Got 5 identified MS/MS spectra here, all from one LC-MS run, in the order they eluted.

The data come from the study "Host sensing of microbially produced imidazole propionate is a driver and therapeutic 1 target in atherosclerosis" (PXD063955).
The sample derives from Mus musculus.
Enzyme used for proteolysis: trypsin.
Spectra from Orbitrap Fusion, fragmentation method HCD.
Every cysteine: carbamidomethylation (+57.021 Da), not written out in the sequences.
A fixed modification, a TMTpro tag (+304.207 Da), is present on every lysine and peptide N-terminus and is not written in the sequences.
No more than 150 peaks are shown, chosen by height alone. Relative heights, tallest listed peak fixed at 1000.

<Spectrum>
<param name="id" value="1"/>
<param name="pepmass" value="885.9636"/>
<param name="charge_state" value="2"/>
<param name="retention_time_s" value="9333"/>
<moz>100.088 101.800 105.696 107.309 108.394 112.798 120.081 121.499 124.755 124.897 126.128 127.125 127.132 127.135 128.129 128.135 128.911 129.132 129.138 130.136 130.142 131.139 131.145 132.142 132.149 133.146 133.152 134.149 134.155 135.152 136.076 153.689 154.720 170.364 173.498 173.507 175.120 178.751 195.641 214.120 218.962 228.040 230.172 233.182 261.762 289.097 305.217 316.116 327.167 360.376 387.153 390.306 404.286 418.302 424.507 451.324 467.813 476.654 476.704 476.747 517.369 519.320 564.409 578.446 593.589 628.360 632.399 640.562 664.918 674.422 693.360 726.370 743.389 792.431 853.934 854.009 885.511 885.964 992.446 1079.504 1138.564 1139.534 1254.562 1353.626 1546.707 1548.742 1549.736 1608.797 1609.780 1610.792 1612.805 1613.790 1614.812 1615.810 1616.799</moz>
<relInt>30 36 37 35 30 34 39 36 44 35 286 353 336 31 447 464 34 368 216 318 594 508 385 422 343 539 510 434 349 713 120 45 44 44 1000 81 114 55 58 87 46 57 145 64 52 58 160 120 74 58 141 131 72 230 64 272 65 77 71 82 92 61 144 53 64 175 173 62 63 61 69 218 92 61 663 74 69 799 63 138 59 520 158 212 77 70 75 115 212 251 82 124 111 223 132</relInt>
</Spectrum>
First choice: IVDFGSSCQLGQR
Estimated confidence: 0.90
Chemical formula: C69[13C]7H124N20[15N]2O24S | Observed mass: 1769.913 Da
Assigned peaks:
y1 +R	175.120
y10	1139.534
y11 +D	1254.562
y12 +V	1353.626
b1 +I	418.302
b2 +V	517.369
b3 +D	632.399
a1	390.306
parent²⁺	885.964
imm. F	120.081
cleaved tag	305.217
tag reporter	126.128
tag reporter	127.125
tag reporter	127.132
tag reporter	127.135
tag reporter	128.129
tag reporter	128.135
tag reporter	129.132
tag reporter	129.138
tag reporter	130.136
tag reporter	130.142
tag reporter	131.139
tag reporter	131.145
tag reporter	132.142
tag reporter	132.149
tag reporter	133.146
tag reporter	133.152
tag reporter	134.149
tag reporter	134.155
tag reporter	135.152

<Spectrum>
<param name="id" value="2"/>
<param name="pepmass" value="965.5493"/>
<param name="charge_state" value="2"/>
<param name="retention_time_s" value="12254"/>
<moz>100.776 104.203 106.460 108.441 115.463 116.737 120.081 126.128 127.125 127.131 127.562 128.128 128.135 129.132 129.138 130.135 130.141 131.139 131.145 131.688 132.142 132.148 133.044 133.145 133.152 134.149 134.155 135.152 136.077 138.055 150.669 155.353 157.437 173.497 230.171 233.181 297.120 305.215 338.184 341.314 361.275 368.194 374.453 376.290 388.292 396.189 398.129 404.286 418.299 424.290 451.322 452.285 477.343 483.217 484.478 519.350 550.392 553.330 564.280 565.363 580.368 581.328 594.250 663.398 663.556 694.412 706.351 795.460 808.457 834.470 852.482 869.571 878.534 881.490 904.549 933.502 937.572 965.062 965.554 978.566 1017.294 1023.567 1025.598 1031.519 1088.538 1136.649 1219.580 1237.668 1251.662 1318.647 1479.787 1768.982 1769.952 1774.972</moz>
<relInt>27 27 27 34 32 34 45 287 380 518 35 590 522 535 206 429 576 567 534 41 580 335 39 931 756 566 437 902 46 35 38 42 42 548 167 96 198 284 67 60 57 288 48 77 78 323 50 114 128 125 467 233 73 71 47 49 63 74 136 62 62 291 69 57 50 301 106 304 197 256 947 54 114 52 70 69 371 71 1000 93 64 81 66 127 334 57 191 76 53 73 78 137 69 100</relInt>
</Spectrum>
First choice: FLENVAAAETEK
Estimated confidence: 0.90
Chemical formula: C74[13C]14H142N16[15N]4O27 | Observed mass: 1929.084 Da
Assigned peaks:
y1 +K	451.322
y2 +E	580.368
y5 +AET	881.490
y7 +AA	1023.567
b1 +F	452.285
b2 +L	565.363
b3 +E	694.412
b4 +N	808.457
b6 +VA	978.566
b11	1479.787
y3-H2O	663.398
a1	424.290
parent²⁺	965.554
imm. F	120.081
cleaved tag	305.215
tag reporter	126.128
tag reporter	127.125
tag reporter	127.131
tag reporter	128.128
tag reporter	128.135
tag reporter	129.132
tag reporter	129.138
tag reporter	130.135
tag reporter	130.141
tag reporter	131.139
tag reporter	131.145
tag reporter	132.142
tag reporter	132.148
tag reporter	133.145
tag reporter	133.152
tag reporter	134.149
tag reporter	134.155
tag reporter	135.152

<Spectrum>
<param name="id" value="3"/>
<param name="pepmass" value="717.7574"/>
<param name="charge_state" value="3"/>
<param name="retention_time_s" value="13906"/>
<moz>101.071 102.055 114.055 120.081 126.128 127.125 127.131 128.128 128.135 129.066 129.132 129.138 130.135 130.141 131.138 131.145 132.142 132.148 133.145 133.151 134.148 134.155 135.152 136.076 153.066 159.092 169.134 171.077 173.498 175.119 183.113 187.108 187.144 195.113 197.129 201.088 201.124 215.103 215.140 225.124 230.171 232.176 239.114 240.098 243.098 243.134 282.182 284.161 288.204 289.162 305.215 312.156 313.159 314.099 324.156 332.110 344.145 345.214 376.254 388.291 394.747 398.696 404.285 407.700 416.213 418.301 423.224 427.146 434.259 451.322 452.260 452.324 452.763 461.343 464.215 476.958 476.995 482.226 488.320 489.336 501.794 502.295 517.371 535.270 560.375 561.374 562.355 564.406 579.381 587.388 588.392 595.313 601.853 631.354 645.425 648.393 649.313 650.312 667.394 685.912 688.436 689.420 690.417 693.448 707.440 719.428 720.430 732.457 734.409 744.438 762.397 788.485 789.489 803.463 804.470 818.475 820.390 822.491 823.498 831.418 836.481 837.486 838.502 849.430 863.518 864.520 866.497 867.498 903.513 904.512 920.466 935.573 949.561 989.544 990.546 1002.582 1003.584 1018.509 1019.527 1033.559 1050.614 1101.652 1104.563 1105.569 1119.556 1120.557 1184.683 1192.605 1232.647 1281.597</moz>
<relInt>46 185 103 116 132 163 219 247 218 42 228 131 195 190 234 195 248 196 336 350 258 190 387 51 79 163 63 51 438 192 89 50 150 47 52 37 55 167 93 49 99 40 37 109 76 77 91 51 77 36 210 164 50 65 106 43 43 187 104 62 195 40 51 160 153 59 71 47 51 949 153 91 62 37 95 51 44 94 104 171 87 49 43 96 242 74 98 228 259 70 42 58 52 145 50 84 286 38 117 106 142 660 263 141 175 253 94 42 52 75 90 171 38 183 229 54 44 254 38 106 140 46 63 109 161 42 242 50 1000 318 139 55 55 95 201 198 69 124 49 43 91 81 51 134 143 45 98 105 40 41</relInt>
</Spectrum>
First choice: ALAEVDVVTLEQQK
Estimated confidence: 0.99
Chemical formula: C83[13C]14H165N19[15N]4O30 | Observed mass: 2150.250 Da
Assigned peaks:
y1 +K	451.322
y2 +Q	579.381
y3 +Q	707.440
y4 +E	836.481
y5 +L	949.561
y6 +T	1050.614
b1 +A	376.254
b2 +L	489.336
b3 +A	560.375
b4 +E	689.420
b5 +V	788.485
b6 +D	903.513
b7 +V	1002.582
b8 +V	1101.652
y2-H2O	561.374
y2-NH3	562.355
y4-H2O	818.475
b9-H2O	1184.683
a2	461.343
int. EVD	344.145
imm. Q	101.071
imm. E	102.055
cleaved tag	305.215
tag reporter	126.128
tag reporter	127.125
tag reporter	127.131
tag reporter	128.128
tag reporter	128.135
tag reporter	129.132
tag reporter	129.138
tag reporter	130.135
tag reporter	130.141
tag reporter	131.138
tag reporter	131.145
tag reporter	132.142
tag reporter	132.148
tag reporter	133.145
tag reporter	133.151
tag reporter	134.148
tag reporter	134.155
tag reporter	135.152
y1 M+1	452.324
b4 M+1	690.417
b5 M+1	789.489
y4 M+1	837.486
b6 M+1	904.512
b7 M+1	1003.584

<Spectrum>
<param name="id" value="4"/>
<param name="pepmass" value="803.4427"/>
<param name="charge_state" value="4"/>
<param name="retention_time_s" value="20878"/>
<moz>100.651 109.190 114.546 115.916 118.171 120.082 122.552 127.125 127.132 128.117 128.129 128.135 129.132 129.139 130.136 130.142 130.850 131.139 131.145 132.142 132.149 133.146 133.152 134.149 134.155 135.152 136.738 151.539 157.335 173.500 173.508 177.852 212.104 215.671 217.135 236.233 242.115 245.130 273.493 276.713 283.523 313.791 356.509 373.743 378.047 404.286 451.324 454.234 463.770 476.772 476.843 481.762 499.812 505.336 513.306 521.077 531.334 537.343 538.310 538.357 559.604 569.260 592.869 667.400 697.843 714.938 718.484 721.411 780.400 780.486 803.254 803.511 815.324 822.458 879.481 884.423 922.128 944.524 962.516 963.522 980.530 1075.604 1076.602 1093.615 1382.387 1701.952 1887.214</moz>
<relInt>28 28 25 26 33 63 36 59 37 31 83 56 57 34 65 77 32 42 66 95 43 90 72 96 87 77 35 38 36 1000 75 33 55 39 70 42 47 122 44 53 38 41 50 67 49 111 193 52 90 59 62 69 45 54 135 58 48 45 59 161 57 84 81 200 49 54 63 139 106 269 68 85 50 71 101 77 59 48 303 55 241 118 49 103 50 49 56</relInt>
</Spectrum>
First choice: VTTDTGTIPFAPNLEDINNILESK
Estimated confidence: 0.90
Chemical formula: C130[13C]14H234N30[15N]4O47 | Observed mass: 3209.742 Da
Assigned peaks:
y1 +K	451.324
y2 +S	538.357
y3 +E	667.400
y4 +L	780.486
b1 +V	404.286
b2 +T	505.336
b4 +TD	721.411
b5 +T	822.458
b6 +G	879.481
b7 +T	980.530
b8 +I	1093.615
b7-H2O	962.516
b8-H2O	1075.604
int. PNLE	454.234
int. PNLED	569.260
imm. F	120.082
tag reporter	127.125
tag reporter	127.132
tag reporter	128.129
tag reporter	128.135
tag reporter	129.132
tag reporter	129.139
tag reporter	130.136
tag reporter	130.142
tag reporter	131.139
tag reporter	131.145
tag reporter	132.142
tag reporter	132.149
tag reporter	133.146
tag reporter	133.152
tag reporter	134.149
tag reporter	134.155
tag reporter	135.152
b7-H2O M+1	963.522
b8-H2O M+1	1076.602

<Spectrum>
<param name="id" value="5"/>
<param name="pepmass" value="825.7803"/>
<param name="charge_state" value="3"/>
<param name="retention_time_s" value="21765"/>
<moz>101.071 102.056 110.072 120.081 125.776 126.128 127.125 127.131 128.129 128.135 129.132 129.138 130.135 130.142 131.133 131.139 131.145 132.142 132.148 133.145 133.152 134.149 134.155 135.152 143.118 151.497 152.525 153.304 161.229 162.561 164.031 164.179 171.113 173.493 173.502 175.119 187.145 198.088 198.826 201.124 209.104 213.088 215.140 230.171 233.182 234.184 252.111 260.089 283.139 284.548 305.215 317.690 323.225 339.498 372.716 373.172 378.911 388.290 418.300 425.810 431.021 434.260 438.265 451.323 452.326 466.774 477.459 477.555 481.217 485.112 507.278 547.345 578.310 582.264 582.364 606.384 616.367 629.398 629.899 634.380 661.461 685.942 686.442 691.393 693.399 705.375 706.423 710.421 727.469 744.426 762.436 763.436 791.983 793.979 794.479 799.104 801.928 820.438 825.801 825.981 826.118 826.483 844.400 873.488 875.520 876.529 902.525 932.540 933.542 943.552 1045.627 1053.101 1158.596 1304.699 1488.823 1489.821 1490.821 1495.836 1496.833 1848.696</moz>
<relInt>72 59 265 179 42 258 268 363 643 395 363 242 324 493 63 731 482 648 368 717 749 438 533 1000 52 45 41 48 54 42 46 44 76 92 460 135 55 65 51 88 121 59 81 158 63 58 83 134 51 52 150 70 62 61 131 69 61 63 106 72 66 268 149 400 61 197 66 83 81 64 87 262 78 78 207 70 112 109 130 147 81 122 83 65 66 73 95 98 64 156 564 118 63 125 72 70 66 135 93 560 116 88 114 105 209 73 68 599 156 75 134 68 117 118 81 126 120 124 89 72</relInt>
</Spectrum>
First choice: EISQLGISGDITLTSANHAMI
Estimated confidence: 0.90
Chemical formula: C100[13C]7H180N26[15N]2O36S | Observed mass: 2474.319 Da
Assigned peaks:
y8	844.400
b1 +E	434.260
b2 +I	547.345
b3 +S	634.380
b4 +Q	762.436
b5 +L	875.520
b6 +G	932.540
b7 +I	1045.627
b10 +SGD	1304.699
b3-H2O	616.367
b4-H2O	744.426
a3	606.384
int. SGD	260.089
int. ISGD	373.172
imm. Q	101.071
imm. E	102.056
imm. H	110.072
cleaved tag	305.215
tag reporter	126.128
tag reporter	127.125
tag reporter	127.131
tag reporter	128.129
tag reporter	128.135
tag reporter	129.132
tag reporter	129.138
tag reporter	130.135
tag reporter	130.142
tag reporter	131.133
tag reporter	131.139
tag reporter	131.145
tag reporter	132.142
tag reporter	132.148
tag reporter	133.145
tag reporter	133.152
tag reporter	134.149
tag reporter	134.155
tag reporter	135.152
b4 M+1	763.436
b5 M+1	876.529
b6 M+1	933.542